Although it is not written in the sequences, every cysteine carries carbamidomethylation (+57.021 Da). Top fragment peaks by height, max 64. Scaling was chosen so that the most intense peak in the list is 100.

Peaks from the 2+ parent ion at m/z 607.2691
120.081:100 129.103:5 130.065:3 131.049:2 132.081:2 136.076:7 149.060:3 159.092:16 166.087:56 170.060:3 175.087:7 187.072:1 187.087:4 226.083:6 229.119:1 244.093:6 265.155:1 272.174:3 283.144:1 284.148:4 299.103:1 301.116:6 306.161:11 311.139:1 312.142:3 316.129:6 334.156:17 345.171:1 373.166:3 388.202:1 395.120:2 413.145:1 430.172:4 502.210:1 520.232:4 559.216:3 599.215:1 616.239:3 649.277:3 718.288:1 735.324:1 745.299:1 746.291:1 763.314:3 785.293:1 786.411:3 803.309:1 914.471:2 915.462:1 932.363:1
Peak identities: 166.09 (y1), 265.16 (y2), 334.16 (b2), 520.23 (b3), 649.28 (b4), 763.31 (b5), 746.29 (b5-17), 932.36 (b7-17), 306.16 (a2), 735.32 (a5), 187.07 (int EG), 226.08 (int EN-18), 244.09 (int EN), 301.12 (int NEG), 316.13 (int WE), 345.17 (int WW-28), 373.17 (int WW), 430.17 (int WEN), 502.21 (int WWE), 559.22 (int WENE), 120.08 (Imm-F), 159.09 (Imm-W)
Rank 1: FWWENEGVF (0.98)
Mass error: -0.3 ppm
Explained intensity: 78%
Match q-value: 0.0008
Protein match: Myeloperoxidase (MPO, P05164)
Residues: 678-686
Taxon: Homo sapiens
Observed mass: 1212.524 Da
Stretches of unproven order: F1-W2, E6-G7

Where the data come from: In terms of species, the sample is from Homo sapiens. Experimental condition: material: sputum. Proteins were subjected to digestion with trypsin. Instrument | Q Exactive HF.